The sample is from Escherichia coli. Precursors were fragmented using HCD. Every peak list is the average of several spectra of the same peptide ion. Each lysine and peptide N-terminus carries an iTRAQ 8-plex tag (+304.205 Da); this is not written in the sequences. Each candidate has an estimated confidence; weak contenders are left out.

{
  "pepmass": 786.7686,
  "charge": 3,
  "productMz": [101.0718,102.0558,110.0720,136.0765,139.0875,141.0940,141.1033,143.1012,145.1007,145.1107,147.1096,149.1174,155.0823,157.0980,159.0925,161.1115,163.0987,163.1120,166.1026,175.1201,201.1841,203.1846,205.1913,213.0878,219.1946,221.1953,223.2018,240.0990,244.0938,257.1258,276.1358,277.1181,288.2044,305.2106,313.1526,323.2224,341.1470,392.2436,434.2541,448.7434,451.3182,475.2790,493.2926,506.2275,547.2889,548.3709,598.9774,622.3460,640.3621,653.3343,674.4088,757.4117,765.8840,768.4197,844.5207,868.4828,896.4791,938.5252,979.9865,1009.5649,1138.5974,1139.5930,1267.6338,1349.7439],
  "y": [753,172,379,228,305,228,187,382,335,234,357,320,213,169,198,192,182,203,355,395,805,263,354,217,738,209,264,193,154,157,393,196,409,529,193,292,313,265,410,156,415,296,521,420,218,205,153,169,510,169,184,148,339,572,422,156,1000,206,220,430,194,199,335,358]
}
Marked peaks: y4 at 506.2275 | y5 +K at 938.5252 | y10 at 1349.7439 | b1 +S at 392.2436 | b2 +T at 493.2926 | b3 +F at 640.3621 | b4 +Q at 768.4197 | b5 +Q at 896.4791 | b6 +L at 1009.5649 | y2-H2O at 276.1358 | y2-NH3 at 277.1181 | b2-H2O at 475.2790 | b3-H2O at 622.3460 | a5 at 868.4828 | int PGTG at 313.1526 | int PDQ at 341.1470 | int PGTGVK at 844.5207 | imm. Q at 101.0718 | whole tag at 305.2106
Proposed sequence: STFQQLPGTGVKPDQF
Probability: 99%
Share of listed intensity explained: 38% | Backbone bonds with an ion: 8 of 15 | Protein: 2-oxoglutarate dehydrogenase E1 component (sucA, P0AFG3) | Position in protein: 43-58